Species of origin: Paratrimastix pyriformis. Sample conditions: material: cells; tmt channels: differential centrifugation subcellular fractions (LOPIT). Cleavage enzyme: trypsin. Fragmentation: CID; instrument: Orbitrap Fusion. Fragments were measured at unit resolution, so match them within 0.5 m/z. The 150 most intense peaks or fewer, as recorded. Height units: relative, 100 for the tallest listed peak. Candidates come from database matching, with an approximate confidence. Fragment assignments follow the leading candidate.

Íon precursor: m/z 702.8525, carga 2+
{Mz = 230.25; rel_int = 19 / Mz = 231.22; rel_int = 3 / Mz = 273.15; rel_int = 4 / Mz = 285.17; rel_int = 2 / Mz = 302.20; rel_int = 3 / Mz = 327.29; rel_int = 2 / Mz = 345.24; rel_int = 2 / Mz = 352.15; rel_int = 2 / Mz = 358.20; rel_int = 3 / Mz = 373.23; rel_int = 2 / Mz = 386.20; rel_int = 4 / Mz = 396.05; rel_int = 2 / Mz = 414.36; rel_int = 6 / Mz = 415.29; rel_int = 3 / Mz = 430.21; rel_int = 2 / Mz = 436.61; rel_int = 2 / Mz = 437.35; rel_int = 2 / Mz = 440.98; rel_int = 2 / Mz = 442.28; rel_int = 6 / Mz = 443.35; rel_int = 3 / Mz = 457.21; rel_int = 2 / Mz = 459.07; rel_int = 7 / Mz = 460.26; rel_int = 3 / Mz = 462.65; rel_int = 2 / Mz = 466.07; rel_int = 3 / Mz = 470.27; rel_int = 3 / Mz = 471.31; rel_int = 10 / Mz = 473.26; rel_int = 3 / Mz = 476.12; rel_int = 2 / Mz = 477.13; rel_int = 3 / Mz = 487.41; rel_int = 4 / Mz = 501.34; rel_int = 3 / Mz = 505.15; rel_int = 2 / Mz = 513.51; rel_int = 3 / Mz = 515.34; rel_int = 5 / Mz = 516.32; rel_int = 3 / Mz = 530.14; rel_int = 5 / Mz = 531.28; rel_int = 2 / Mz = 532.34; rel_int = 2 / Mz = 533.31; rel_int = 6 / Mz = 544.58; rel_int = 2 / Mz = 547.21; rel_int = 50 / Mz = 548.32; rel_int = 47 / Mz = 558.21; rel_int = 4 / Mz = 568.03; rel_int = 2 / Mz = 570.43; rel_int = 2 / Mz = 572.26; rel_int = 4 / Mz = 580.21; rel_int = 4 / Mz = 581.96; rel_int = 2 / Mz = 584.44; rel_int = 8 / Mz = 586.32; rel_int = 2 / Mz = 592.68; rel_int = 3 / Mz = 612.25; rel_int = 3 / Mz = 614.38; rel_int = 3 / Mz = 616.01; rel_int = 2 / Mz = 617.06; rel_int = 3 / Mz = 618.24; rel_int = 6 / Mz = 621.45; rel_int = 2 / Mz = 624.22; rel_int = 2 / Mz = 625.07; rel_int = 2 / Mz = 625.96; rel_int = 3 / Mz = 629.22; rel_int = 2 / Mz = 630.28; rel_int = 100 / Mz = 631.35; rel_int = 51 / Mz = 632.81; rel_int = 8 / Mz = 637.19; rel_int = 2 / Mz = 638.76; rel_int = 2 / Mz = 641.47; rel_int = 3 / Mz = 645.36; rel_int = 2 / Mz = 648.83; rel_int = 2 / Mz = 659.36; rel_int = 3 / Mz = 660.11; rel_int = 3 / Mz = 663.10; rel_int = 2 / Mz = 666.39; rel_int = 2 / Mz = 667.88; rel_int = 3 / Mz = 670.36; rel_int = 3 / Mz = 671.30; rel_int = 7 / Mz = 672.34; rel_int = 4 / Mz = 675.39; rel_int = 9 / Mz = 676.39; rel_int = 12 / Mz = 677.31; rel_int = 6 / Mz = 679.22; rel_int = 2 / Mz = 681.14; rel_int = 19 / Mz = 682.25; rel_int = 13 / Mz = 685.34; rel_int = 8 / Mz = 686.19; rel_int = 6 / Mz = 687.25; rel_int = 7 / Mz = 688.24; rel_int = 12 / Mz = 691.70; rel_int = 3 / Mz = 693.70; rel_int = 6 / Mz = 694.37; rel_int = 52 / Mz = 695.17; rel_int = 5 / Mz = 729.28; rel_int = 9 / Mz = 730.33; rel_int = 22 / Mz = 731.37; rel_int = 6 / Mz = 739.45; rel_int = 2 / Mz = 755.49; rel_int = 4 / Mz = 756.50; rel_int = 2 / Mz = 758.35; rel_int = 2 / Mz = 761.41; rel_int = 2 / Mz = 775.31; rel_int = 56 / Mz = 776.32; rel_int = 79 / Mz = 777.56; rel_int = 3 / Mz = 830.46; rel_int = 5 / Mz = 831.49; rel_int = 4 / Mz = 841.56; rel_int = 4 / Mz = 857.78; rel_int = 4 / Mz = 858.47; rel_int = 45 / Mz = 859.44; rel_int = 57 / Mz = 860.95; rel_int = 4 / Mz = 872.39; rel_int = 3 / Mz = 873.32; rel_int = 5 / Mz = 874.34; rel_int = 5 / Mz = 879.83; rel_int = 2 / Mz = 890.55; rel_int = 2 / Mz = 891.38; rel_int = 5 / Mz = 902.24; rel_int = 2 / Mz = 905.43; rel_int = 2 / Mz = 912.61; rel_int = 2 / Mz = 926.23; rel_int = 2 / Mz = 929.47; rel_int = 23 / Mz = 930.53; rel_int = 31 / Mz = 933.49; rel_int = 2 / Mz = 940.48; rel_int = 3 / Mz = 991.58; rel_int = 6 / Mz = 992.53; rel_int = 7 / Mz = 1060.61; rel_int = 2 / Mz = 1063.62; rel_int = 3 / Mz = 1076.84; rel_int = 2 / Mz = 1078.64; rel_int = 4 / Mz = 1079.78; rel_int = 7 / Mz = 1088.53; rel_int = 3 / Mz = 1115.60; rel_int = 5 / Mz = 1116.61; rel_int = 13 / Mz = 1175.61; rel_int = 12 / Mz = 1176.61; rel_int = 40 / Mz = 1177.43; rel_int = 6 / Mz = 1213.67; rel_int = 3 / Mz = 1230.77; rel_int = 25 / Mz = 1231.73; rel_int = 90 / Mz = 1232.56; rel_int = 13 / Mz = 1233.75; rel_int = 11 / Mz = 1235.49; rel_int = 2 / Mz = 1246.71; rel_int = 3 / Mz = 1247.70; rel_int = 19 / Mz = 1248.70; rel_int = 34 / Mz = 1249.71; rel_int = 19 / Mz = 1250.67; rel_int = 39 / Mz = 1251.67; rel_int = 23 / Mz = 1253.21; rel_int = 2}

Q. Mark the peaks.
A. 327.29 is b1, 386.20 is a2, 476.12 is y3, 515.34 is b3, 547.21 is y4, 612.25 is b4-H2O, 630.28 is b4, 631.35 is b4 13C, 676.39 is y5, 677.31 is y5 13C, 729.28 is b5, 775.31 is y6, 858.47 is b6, 872.39 is y7-H2O, 873.32 is y7-NH3, 929.47 is b7, 1115.60 is b8

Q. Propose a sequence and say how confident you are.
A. [TMT6plex]-PSTDVEAWDR - secure, 99%

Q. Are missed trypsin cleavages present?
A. The peptide contains none.